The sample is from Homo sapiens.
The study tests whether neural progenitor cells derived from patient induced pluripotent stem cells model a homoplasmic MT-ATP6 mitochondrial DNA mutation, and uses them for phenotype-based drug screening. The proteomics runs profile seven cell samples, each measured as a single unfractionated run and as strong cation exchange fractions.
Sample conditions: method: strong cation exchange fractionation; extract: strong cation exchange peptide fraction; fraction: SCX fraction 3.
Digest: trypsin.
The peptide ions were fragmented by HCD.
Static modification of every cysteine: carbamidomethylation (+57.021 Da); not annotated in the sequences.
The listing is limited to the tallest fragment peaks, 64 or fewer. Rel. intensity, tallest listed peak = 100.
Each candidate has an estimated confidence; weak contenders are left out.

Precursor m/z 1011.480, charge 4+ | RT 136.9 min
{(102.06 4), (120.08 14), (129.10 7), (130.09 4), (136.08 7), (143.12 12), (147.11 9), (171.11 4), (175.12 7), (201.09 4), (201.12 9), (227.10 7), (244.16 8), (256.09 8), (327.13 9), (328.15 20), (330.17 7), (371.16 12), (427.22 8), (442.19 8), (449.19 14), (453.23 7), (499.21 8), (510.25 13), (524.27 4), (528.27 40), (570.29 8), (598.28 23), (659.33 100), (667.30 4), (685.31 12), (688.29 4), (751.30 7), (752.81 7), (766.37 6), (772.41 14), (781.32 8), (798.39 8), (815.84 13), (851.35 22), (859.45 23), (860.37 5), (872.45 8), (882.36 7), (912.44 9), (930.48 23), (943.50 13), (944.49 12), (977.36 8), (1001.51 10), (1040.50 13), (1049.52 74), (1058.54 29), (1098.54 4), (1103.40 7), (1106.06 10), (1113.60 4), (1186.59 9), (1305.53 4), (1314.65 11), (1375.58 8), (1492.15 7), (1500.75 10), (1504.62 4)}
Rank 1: VTPETPCENEFAEGSALLPGSEAGVSVQQGAASLPLGGCR
Reliability: 90%
Formula: C170H272N48O62S2 | Theoretical neutral mass: 4041.9048 Da | Protein match: UPF0688 protein C1orf174 (C1orf174, Q8IYL3) | Residues: 86-125 | Observed mass: 4041.891 Da | Order not shown by the fragments: V1-T2, P3-E4, P6-A12, G14-L17, P19-V25, S26-V27, P35-L36, G37-C39
Assignments:
ion	m/z
imm(E)	102.06
imm(F)	120.08
int. LG-CO	143.12
int. LG	171.11
y(1)	175.12
int. AE	201.09
b(2)	201.12
int. PE	227.10
int. TPE	328.15
y(6)++	330.17
int. PGSE	371.16
b(4)	427.22
int. PGSEA	442.19
y(4)	449.19
int. PGSEAG	499.21
b(5)-H2O	510.25
b(5)	528.27
y(6)	659.33
y(7)	772.41
y(8)	859.45
y(9)	930.48
y(10)	1001.51
y(22)-H2O++	1040.50
y(22)++	1049.52
y(11)	1058.54
y(23)++	1106.06
y(12)	1186.59
y(13)	1314.65
b(12)	1375.58
y(15)	1500.75
b(13)	1504.62